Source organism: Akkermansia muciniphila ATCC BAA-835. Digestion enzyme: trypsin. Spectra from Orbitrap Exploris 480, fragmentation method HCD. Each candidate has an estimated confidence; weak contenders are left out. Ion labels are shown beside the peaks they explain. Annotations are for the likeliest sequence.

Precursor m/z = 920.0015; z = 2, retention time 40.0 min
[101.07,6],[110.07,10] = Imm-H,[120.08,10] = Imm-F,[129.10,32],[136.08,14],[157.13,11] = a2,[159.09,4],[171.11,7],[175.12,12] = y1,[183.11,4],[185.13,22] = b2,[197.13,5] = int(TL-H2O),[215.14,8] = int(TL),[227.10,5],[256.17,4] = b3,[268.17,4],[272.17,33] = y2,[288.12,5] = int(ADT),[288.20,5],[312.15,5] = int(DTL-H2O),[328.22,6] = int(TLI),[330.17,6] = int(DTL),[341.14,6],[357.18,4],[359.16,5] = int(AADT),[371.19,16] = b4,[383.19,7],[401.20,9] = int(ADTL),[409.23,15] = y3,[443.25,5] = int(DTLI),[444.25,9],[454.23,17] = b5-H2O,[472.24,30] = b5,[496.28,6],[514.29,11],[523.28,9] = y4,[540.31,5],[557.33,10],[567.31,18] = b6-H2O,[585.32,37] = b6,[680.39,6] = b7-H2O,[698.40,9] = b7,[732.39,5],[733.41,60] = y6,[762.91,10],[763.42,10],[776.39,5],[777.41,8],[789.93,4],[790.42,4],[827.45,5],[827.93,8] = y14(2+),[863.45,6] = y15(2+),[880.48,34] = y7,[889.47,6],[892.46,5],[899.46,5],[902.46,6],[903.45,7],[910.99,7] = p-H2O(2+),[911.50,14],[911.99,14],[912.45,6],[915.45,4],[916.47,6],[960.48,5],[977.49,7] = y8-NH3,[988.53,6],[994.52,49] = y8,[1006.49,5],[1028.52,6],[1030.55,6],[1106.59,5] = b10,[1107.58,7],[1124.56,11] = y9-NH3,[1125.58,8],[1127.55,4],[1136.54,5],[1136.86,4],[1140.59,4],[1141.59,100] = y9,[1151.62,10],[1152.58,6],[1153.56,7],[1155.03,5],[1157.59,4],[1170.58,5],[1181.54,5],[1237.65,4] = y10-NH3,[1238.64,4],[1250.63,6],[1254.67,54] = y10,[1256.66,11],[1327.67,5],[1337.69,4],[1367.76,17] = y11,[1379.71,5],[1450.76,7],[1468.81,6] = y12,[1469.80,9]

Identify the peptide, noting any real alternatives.
LAADTLIFNFPLNHPR - 99%

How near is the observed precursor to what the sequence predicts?
The calculated m/z comes out at 919.9992, for an error of +2.5 ppm.

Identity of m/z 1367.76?
mz=1367.76; ion=y11; description=the last 11 residues (LIFNFPLNHPR), charge 1+

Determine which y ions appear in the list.
y1, y2, y3, y4, y6, y7, y8, y9, y10, y11, y12, y14 and y15.

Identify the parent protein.
Uncharacterized protein (Amuc_0940, B2UQN7), residues 39 to 54.